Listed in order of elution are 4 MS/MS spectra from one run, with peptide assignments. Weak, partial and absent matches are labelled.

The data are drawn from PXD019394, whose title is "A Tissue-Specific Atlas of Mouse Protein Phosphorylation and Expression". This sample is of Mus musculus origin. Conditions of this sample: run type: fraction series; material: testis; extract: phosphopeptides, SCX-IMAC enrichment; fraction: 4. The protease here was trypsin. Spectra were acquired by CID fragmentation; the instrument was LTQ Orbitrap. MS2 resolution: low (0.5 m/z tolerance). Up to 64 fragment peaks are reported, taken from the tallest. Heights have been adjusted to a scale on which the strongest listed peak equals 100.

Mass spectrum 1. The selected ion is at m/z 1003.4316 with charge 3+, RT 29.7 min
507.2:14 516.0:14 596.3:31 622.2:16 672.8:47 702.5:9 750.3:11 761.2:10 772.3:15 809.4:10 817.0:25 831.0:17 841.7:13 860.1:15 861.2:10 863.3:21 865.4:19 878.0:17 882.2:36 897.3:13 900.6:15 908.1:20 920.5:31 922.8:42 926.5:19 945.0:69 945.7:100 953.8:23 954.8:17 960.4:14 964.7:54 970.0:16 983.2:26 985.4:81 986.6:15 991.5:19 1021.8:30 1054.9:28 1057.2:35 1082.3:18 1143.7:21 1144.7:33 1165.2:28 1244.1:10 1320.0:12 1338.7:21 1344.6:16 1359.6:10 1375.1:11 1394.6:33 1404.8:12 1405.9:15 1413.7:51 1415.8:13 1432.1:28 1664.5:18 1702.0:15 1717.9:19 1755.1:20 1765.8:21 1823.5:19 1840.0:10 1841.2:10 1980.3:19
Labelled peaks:
m/z 772.3: y6
m/z 900.6: y7 +Q
m/z 622.2: y10++ +SQQ
m/z 1344.6: y11 +T
m/z 672.8: y11++
m/z 1415.8: y12 +A
m/z 926.5: y16++
m/z 970.0: y17++ +S
m/z 1057.2: y19++ +SS
m/z 809.4: b8
m/z 983.2: b10 +SS
m/z 1664.5: b17
m/z 1765.8: b18 +T
m/z 1054.9: b21++ +SQQ
m/z 1375.1: b26++
m/z 1432.1: b27++ +L
m/z 964.7: y18-H3PO4++
m/z 1394.6: y26-H2O++
m/z 702.5: b14-H2O++
Candidate: MAEESSSSSSSSS[Phospho]PTAATSQQQQQQQLK
Confidence: 0.85
Other possibilities: MAEESSSSSSSS[Phospho]SPTAATSQQQQQQQLK [0.10]
PTMs: phosphorylation on S13
Error: +0.5 ppm

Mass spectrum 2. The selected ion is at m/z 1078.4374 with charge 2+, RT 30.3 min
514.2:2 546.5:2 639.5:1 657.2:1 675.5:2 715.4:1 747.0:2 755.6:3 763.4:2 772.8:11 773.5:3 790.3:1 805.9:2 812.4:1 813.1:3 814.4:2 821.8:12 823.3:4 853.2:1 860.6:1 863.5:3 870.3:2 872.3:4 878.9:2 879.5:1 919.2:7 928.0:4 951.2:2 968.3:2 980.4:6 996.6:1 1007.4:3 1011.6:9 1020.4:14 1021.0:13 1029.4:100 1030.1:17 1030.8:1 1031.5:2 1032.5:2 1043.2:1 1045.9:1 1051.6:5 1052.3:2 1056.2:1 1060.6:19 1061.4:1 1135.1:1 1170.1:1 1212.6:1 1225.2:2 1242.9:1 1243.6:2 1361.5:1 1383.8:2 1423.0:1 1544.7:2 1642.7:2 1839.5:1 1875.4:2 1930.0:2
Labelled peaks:
m/z 675.5: y6
m/z 1642.7: y15
m/z 821.8: y15++
m/z 872.3: y16++ +T
m/z 1031.5: y10-H3PO4
m/z 1544.7: y15-H3PO4
m/z 772.8: y15-H3PO4++
m/z 813.1: y15-H2O++
m/z 823.3: y16-H3PO4++
m/z 863.5: y16-H2O++
m/z 928.0: y17-H2O++
m/z 1029.4: p-H3PO4++
Candidate: [Gln->pyro-Glu]-QGDETPSTNNGS[Phospho]DDEKTGLK
Confidence: 0.45
Other possibilities: [Gln->pyro-Glu]-QGDETPS[Phospho]TNNGSDDEKTGLK [0.40]; [Gln->pyro-Glu]-QGDETPST[Phospho]NNGSDDEKTGLK [0.10]

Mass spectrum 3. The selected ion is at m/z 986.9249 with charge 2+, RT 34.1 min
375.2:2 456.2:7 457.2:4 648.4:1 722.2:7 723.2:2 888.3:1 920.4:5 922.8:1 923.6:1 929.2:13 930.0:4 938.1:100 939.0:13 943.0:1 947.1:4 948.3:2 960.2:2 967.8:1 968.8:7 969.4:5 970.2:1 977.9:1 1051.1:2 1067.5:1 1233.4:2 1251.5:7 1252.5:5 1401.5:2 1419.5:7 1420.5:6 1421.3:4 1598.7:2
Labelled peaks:
m/z 375.2: y3 +LSR
m/z 1251.5: y13
m/z 1419.5: y15 +PA
m/z 722.2: b6
m/z 1598.7: b16
m/z 1401.5: y15-H2O
m/z 456.2: b4-H3PO4
m/z 888.3: b8-H2O
m/z 938.1: p-H3PO4++
m/z 723.2: b6 13C
m/z 1252.5: y13 13C
m/z 1420.5: y15 13C
Candidate: [Acetyl]-MRGS[Phospho]PAPSSASSSASDLSR
Confidence: 0.90
PTMs: acetylation on the N-terminus and phosphorylation on S4
Error: -0.2 ppm

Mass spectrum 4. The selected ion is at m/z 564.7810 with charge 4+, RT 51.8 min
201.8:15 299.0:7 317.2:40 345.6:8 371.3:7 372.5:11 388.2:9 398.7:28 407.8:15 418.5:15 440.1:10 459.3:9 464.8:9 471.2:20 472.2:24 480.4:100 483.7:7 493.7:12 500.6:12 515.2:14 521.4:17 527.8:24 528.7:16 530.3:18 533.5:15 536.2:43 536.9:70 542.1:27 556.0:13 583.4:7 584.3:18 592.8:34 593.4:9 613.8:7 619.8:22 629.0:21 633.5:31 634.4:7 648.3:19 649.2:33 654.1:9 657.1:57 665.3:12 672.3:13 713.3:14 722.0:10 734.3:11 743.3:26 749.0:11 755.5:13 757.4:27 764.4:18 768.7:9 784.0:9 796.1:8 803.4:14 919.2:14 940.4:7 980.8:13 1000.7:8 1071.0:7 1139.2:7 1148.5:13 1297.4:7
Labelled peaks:
m/z 734.3: y6
m/z 480.4: y8++ +PQ
m/z 629.0: y11++ +ALL
m/z 657.1: y12++ +G
m/z 722.0: y13++ +E
m/z 757.4: y14++ +A
m/z 317.2: b4
m/z 388.2: b5 +A
m/z 459.3: b6 +A
m/z 530.3: b7 +A
m/z 672.3: b9 +AA
m/z 743.3: b10 +A
m/z 472.2: b12++ +AE
m/z 1000.7: b13 +G
m/z 536.2: b14++ +A
m/z 592.8: b15++ +L
m/z 649.2: b16++ +L
m/z 764.4: y7-H3PO4
m/z 299.0: b4-H2O
m/z 583.4: b8-H2O
m/z 803.4: b19-H3PO4++
m/z 940.4: b21-H2O++
Candidate: SSAAAAAAAAAEGALLPQT[Phospho]PPSPR
Confidence: 0.65
Other possibilities: SSAAAAAAAAAEGALLPQTPPS[Phospho]PR [0.30]